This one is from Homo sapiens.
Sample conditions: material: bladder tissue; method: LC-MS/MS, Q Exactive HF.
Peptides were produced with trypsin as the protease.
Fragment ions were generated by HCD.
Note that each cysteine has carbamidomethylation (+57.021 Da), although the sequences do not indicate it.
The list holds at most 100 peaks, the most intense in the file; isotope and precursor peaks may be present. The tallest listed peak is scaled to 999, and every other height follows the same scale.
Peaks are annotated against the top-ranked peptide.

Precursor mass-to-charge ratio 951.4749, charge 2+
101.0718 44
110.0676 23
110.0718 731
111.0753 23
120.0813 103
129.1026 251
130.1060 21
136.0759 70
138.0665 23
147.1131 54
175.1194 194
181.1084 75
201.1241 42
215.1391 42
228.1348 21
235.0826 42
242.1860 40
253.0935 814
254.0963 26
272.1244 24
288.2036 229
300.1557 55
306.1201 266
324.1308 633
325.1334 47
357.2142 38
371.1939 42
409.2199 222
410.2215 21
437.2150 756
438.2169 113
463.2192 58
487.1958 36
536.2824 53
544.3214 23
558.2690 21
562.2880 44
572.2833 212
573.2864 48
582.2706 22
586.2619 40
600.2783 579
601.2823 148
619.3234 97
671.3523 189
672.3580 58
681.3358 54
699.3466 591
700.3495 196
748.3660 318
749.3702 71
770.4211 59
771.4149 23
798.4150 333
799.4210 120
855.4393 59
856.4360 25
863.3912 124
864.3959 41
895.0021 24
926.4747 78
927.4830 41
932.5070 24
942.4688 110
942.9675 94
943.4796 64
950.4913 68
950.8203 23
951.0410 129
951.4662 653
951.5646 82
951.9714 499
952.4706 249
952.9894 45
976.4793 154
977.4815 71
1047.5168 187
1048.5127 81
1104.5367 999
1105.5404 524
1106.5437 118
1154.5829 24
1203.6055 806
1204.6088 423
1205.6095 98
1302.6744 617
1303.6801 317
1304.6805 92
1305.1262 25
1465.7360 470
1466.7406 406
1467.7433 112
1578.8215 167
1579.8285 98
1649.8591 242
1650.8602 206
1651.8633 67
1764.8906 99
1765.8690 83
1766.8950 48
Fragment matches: [(110.07, "immonium H"), (111.08, "immonium H isotope"), (136.08, "immonium Y"), (175.12, "y1"), (228.13, "int VGA"), (235.08, "b2-H2O"), (253.09, "b2"), (254.10, "b2 isotope"), (288.20, "y2"), (300.16, "int DAL"), (306.12, "b3-H2O"), (324.13, "b3"), (325.13, "b3 isotope"), (409.22, "a4"), (410.22, "a4 isotope"), (437.22, "b4"), (438.22, "b4 isotope"), (463.22, "int DALY"), (572.28, "a5"), (573.29, "a5 isotope"), (582.27, "b5-H2O"), (600.28, "b5"), (601.28, "b5 isotope"), (619.32, "y5"), (671.35, "a6"), (672.36, "a6 isotope"), (681.34, "b6-H2O"), (699.35, "b6"), (700.35, "b6 isotope"), (748.37, "y6"), (749.37, "y6 isotope"), (770.42, "a7"), (798.42, "b7"), (799.42, "b7 isotope"), (855.44, "b8"), (856.44, "b8 isotope"), (863.39, "y7"), (864.40, "y7 isotope"), (926.47, "b9"), (927.48, "b9 isotope"), (942.47, "precursor-H2O++"), (942.97, "precursor-H2O++ isotope"), (976.48, "y8"), (977.48, "y8 isotope"), (1047.52, "y9"), (1048.51, "y9 isotope"), (1104.54, "y10"), (1105.54, "y10 isotope"), (1106.54, "y10 2nd isotope"), (1154.58, "b11"), (1203.61, "y11"), (1204.61, "y11 isotope"), (1205.61, "y11 2nd isotope"), (1302.67, "y12"), (1303.68, "y12 isotope"), (1304.68, "y12 2nd isotope"), (1465.74, "y13"), (1466.74, "y13 isotope"), (1467.74, "y13 2nd isotope"), (1578.82, "y14"), (1579.83, "y14 isotope"), (1649.86, "y15"), (1650.86, "y15 isotope"), (1651.86, "y15 2nd isotope"), (1764.89, "y16")]
Candidates, best first:
  HDALYVVGALDEAMELR (99%)
Formula: C83H132N22O27S; Calculated monoisotopic mass: 1900.9353 Da; Matched intensity: 82%; Protein match: Disco-interacting protein 2 homolog C (DIP2C, Q9Y2E4); Protein positions: 1434-1450; Taxon: Homo sapiens; Residues the ladder does not order: A13-E15